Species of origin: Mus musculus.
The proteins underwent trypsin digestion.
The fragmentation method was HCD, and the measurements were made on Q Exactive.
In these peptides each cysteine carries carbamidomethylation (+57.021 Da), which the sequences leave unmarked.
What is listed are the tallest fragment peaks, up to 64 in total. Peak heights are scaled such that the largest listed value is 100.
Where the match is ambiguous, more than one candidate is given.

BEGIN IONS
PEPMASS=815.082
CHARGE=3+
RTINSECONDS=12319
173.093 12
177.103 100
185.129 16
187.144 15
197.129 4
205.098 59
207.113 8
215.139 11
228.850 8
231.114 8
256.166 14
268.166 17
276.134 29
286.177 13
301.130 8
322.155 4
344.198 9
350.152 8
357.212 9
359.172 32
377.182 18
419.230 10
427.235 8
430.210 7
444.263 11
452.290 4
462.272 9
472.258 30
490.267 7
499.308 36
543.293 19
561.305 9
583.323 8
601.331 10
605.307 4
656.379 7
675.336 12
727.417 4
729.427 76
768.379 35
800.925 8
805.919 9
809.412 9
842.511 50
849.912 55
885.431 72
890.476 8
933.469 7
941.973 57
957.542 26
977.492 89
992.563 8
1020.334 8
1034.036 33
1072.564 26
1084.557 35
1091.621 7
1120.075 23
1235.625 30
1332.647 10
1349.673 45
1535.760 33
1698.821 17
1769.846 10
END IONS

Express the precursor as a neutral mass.
Neutral mass = 3 × (m/z − 1.00728) = 2442.224 Da.

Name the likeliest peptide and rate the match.
GFATLALAYWNYDDLPSRLEK (0.99)

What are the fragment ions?
173.093  internal-AT
177.103  a2+
185.129  internal-LA
187.144  internal-TL-CO
197.129  internal-TL-H2O
205.098  b2+
215.139  internal-TL
256.166  internal-ALA
268.166  internal-ATL-H2O
276.134  b3+
286.177  internal-ATL
301.130  internal-WN
322.155  internal-YW-CO
350.152  internal-YW
357.212  internal-ATLA
359.172  b4-H2O+
377.182  b4+
419.230  internal-ALAY
462.272  a5+
472.258  b5-H2O+
490.267  b5+
543.293  b6-H2O+
561.305  b6+
583.323  internal-PSRLE
656.379  b7-H2O+
675.336  y11++
727.417  b8-H2O+
729.427  y6+
768.379  y12++
809.412  prec-NH3+++
842.511  y7+
849.912  y13++
885.431  y14++
890.476  b9-H2O+
941.973  y15++
957.542  y8+
977.492  y16++
1034.036  y17++
1072.564  y9+
1084.557  b19++
1120.075  y19++
1235.625  y10+
1332.647  y11-NH3+
1349.673  y11+
1535.760  y12+
1698.821  y13+
1769.846  y14+